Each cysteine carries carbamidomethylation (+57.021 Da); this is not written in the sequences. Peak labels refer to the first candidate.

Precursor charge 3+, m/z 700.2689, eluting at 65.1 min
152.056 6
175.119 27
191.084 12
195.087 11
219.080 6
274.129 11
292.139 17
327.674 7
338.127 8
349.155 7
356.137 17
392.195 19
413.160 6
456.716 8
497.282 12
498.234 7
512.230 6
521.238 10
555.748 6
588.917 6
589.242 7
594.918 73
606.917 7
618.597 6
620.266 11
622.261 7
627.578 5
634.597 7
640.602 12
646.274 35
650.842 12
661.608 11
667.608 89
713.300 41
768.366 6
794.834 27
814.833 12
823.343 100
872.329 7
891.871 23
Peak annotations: 175.119 -> y1, 191.084 -> a2, 195.087 -> int HG, 219.080 -> b2, 292.139 -> b3-CH4SO, 327.674 -> y5++, 338.127 -> b3-H2O, 356.137 -> b3, 392.195 -> y6++, 413.160 -> b4, 456.716 -> y7++, 512.230 -> y8-H2O++, 521.238 -> y8++, 555.748 -> y9-H3PO4++, 620.266 -> y10-H3PO4++, 627.578 -> y15+++, 667.608 -> p-H3PO4+++, 713.300 -> y12-H3PO4++, 794.834 -> y13-H3PO4++, 823.343 -> y14-H3PO4++, 872.329 -> y14++, 891.871 -> y15-H3PO4++
Sequence: M(ox)AHGYGEES(ph)EEERGHER
Confidence in the match: 99%
Monoisotopic mass: 2097.7848 Da | Precursor mass error: +0.1 ppm | Bond coverage: 8 of 16 | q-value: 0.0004 | Measured neutral mass: 2097.785 Da | Residues the ladder does not order: M1-A2, Y5-S9, R13-E16

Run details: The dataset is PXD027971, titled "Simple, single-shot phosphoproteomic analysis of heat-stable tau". Species in the dataset: Macaca mulatta and Rattus norvegicus. Experimental condition: material: dorsolateral prefrontal cortex; time: 19.5 years of age; age group: aged, low tau phosphorylation; extract: heat-stable fraction, TiO2 phosphopeptide enrichment. Proteins were cut into peptides with trypsin. MS instrument: Q Exactive.